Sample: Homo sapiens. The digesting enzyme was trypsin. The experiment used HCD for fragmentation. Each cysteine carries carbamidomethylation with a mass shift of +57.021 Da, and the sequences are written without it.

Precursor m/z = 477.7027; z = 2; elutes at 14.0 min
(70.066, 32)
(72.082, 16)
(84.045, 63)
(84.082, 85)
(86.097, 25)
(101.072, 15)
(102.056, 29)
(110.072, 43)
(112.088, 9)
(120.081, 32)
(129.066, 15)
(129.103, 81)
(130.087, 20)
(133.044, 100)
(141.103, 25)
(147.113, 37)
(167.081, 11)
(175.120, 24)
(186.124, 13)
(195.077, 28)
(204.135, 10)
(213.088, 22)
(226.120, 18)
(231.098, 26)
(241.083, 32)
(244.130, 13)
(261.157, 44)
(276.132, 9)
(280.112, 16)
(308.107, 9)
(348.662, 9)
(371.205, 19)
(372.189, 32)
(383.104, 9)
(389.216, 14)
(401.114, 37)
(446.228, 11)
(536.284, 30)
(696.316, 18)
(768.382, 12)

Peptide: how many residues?
Length: 7 residues.

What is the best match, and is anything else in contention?
EECFQNK, confident, 99%

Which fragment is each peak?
{"imm E-H2O": 84.045, "imm K-NH3": 84.082, "imm Q": 101.072, "a1": 102.056, "imm F": 120.081, "y1-H2O": 129.103, "y1-NH3": 130.087, "imm C(cam)": 133.044, "y1": 147.113, "a2": 231.098, "b2-H2O": 241.083, "y2-NH3": 244.130, "y2": 261.157, "y5++": 348.662, "y3-H2O": 371.205, "y3-NH3": 372.189, "y3": 389.216, "b3-H2O": 401.114, "y4": 536.284, "y5": 696.316}